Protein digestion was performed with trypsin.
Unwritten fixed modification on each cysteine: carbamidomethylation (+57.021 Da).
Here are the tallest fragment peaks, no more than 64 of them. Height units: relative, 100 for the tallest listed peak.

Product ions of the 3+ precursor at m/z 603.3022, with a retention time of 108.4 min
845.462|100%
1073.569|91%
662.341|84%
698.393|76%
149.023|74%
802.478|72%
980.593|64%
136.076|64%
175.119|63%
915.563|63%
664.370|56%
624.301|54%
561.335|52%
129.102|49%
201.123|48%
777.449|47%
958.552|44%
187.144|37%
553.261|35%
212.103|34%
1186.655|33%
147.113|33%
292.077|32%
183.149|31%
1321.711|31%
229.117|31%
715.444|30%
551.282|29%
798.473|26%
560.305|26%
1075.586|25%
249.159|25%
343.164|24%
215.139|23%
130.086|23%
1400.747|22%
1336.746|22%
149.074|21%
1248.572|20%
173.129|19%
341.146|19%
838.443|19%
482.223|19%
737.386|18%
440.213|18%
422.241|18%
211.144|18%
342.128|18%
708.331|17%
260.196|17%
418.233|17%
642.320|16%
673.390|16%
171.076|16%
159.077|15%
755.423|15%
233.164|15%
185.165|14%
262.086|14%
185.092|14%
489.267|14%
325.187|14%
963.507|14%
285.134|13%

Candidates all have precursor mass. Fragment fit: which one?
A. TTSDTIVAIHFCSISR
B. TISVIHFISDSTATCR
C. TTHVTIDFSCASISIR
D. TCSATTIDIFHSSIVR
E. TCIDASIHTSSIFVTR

Which one? D, TCSATTIDIFHSSIVR. Match counts for b and y ions: 1 for A, 3 for B, 1 for C, 8 for D and 2 for E.

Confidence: confident, 99%
Peak assignments:
ion	m/z
y1	175.119
b2	262.086
IDIF internal	489.267
y5	561.335
y6	698.393
y7	845.462
y8	958.552
y9	1073.569
y10	1186.655